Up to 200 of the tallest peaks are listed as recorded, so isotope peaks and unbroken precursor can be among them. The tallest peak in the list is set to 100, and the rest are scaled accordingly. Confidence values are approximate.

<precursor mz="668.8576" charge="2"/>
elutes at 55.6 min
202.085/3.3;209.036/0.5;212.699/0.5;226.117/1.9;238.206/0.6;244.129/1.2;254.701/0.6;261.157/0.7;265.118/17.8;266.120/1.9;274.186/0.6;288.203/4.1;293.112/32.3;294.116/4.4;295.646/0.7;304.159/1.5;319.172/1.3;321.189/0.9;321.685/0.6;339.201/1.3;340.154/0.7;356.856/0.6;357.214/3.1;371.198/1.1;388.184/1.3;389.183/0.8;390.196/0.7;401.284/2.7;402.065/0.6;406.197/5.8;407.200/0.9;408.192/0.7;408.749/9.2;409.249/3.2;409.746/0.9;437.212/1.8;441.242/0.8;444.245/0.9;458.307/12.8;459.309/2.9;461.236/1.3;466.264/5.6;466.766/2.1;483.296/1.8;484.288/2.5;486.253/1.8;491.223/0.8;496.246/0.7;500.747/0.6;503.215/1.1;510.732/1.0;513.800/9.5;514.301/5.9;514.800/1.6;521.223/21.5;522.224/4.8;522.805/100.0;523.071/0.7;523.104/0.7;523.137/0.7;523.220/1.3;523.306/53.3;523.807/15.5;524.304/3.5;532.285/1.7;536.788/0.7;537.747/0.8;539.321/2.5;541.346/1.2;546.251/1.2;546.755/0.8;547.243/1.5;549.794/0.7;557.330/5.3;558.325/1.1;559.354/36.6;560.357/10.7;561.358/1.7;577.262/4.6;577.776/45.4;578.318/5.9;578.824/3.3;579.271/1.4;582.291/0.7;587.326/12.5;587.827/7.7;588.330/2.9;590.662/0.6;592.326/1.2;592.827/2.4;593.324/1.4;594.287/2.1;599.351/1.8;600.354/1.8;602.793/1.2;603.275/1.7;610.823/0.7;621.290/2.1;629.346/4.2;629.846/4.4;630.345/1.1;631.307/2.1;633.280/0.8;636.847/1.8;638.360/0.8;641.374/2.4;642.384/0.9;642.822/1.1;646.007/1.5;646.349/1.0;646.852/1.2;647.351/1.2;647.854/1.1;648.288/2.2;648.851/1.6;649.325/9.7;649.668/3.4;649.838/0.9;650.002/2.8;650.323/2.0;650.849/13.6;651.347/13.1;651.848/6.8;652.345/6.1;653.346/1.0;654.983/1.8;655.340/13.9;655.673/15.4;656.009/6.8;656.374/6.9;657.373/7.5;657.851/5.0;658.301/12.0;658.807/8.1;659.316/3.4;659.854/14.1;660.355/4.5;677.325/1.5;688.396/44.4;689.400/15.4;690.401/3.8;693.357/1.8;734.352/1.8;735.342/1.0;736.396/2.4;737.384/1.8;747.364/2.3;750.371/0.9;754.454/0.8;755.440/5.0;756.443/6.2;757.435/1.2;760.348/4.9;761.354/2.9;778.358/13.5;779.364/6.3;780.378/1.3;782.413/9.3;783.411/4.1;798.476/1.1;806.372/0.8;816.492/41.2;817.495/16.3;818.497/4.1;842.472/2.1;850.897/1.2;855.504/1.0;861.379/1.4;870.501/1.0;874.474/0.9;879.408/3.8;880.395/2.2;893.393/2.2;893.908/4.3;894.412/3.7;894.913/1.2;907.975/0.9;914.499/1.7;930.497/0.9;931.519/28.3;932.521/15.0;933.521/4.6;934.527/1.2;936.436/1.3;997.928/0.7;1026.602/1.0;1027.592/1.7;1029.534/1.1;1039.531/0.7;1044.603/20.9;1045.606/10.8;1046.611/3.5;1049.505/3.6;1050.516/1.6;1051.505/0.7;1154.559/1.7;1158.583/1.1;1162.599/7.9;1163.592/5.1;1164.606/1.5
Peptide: YELDKETGLIR - near certain
PTMs: none
Chemical formula: C59H97N15O20
Calculated mass: 1335.7034 Da
Precursor mass error: -2.1 ppm
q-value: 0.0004
Observed mass: 1335.701 Da
Residues whose order the peaks leave open: none
Fragment annotation:
244.129  int(DK)
265.118  a2
266.120  a2 13C
288.203  y2
293.112  b2
294.116  b2 13C
357.214  int(LDK)
388.184  b3-H2O
401.284  y3
406.197  b3
407.200  b3 13C
408.749  y7(2+)
409.249  y7(2+) 13C
458.307  y4
459.309  y4 13C
466.264  y8(2+)
466.766  y8(2+) 13C
486.253  int(ELDK)
503.215  b4-H2O
513.800  y9-H2O(2+)
514.301  y9-H2O(2+) 13C
514.800  y9-H2O(2+) 13C2
521.223  b4
522.224  b4 13C
522.805  y9(2+)
541.346  y5-H2O
559.354  y5
560.357  y5 13C
561.358  y5 13C2
578.318  y10-H2O(2+)
578.824  y10-H2O(2+) 13C
587.326  y10(2+)
587.827  y10(2+) 13C
588.330  y10(2+) 13C2
631.307  b5-H2O
659.854  precursor-H2O(2+)
660.355  precursor-H2O(2+) 13C
688.396  y6
689.400  y6 13C
690.401  y6 13C2
760.348  b6-H2O
761.354  b6-H2O 13C
778.358  b6
779.364  b6 13C
798.476  y7-H2O
816.492  y7
817.495  y7 13C
818.497  y7 13C2
879.408  b7
914.499  y8-NH3
931.519  y8
932.521  y8 13C
933.521  y8 13C2
934.527  y8 13C3
936.436  b8
1044.603  y9
1045.606  y9 13C
1046.611  y9 13C2
1049.505  b9
1050.516  b9 13C
1162.599  b10

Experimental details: Proteolysis was carried out with trypsin. These are CID spectra acquired on LTQ Orbitrap Velos.